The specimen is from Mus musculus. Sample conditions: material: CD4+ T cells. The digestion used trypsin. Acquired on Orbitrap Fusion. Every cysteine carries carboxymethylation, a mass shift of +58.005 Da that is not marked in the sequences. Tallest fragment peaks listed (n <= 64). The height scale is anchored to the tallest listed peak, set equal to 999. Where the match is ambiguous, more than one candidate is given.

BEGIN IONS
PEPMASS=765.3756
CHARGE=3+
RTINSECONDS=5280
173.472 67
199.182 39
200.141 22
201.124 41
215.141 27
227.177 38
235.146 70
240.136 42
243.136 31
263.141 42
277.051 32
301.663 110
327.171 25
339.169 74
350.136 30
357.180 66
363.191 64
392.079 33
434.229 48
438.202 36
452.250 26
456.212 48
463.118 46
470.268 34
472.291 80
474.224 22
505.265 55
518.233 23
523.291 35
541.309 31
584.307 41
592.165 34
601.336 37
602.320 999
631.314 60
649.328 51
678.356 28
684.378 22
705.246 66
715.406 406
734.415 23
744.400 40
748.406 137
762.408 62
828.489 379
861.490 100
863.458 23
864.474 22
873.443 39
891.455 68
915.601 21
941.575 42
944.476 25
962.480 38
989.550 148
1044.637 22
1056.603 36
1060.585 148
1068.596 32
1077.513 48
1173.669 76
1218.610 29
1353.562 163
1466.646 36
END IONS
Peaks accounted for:
mz,ion
199.18,int(IL-CO)
201.12,int(SI)
215.14,int(LE-CO)
227.18,int(IL)
235.15,a2
240.14,int(PAA)
243.14,int(LE)
263.14,b2
277.05,int(DC)
301.66,y6 2+
327.17,int(PAAS)
350.14,int(YEG)
363.19,y3
392.08,int(DCD)
434.23,y4
456.21,int(PAASE)
463.12,int(ADCD)
505.27,y5
518.23,b5-H2O
584.31,y6-H2O
602.32,y6
631.31,b6-H2O
649.33,b6
715.41,y7
734.42,a7
744.40,b7-H2O
762.41,b7
828.49,y8
863.46,a8
873.44,b8-H2O
891.46,b8
941.58,y9
944.48,b9-H2O
962.48,b9
1056.60,y10
1077.51,b10
1353.56,b12
1466.65,b13
Best match: VYEGSILEADCDILIPAASEK
Estimated confidence: very strong
Modified residues: only the fixed ones
Formula: C100H160N22O37S
Mass error: +0.6 ppm
Bond coverage: 14 of 20
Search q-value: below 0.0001
From protein: Glutamate dehydrogenase 1, mitochondrial (Glud1, P26443)
Location: 366-386
Taxon: Mus musculus
Observed mass: 2293.105 Da
Stretches of unproven order: V1-Y2, E3-I6, S19-K21